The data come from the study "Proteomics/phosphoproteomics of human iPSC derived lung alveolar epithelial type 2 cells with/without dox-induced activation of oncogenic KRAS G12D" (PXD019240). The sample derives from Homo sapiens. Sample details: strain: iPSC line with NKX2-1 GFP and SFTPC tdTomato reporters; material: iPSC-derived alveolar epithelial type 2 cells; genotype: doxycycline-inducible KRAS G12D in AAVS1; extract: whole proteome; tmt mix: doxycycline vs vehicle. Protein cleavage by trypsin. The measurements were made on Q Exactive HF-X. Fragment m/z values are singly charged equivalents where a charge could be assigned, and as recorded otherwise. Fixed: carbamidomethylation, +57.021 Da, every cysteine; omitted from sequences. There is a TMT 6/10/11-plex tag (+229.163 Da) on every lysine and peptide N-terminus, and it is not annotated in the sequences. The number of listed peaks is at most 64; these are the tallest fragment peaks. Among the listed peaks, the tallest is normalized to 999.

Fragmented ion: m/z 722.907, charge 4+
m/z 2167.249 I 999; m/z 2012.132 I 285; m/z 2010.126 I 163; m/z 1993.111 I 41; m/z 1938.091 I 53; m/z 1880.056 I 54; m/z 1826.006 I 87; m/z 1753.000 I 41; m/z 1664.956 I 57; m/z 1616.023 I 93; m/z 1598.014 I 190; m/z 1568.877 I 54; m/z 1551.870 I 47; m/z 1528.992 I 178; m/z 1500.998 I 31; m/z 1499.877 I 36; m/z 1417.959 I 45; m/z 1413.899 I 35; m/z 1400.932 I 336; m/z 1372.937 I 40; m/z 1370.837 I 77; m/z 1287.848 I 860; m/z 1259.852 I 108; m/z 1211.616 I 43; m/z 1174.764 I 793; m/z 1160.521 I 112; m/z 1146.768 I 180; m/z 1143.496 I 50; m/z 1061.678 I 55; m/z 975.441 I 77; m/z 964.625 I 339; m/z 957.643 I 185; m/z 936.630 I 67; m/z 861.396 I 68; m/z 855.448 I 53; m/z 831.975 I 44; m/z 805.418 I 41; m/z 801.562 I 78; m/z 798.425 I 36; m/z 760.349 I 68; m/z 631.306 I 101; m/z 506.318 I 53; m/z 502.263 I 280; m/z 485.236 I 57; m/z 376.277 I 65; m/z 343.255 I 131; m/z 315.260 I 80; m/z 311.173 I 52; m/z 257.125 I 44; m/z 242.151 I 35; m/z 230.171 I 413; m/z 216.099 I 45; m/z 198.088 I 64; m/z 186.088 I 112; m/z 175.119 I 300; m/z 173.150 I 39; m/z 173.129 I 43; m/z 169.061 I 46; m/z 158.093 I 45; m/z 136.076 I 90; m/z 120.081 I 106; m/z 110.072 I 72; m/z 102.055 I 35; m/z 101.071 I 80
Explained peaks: 1287.85 (b7), 1174.76 (b6), 230.17 (cleaved tag), 964.63 (b4), 1400.93 (b8), 175.12 (y1), 502.26 (y4), 1598.01 (b10-H2O), 1146.77 (a6), 1528.99 (b9), 343.26 (b1), 186.09 (GQ internal), 1160.52 (y10), 1259.85 (a7), 631.31 (y5), 1616.02 (b10), 136.08 (imm Y), 315.26 (a1), 101.07 (imm Q), 801.56 (b3), 975.44 (y8), 861.40 (y7), 760.35 (y6), 936.63 (a4), 198.09 (QS-H2O internal), 485.24 (y4-NH3), 1061.68 (b5), 1143.50 (y10-NH3), 158.09 (y1-NH3), 216.10 (QS internal), 1372.94 (a8), 102.06 (imm E), 242.15 (LQ internal), 1501.00 (a9)
Potential peptides:
  LTKYPLLLQSIGQNTEEPTER (prob. 0.99)
Intensity explained: 65%
Backbone bonds with an ion: 16 of 20
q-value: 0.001
Protein: Rho guanine nucleotide exchange factor 1 (ARHGEF1, Q92888)
Position in protein: 565-585
Protein's organism: Homo sapiens
Measured neutral mass: 2887.599 Da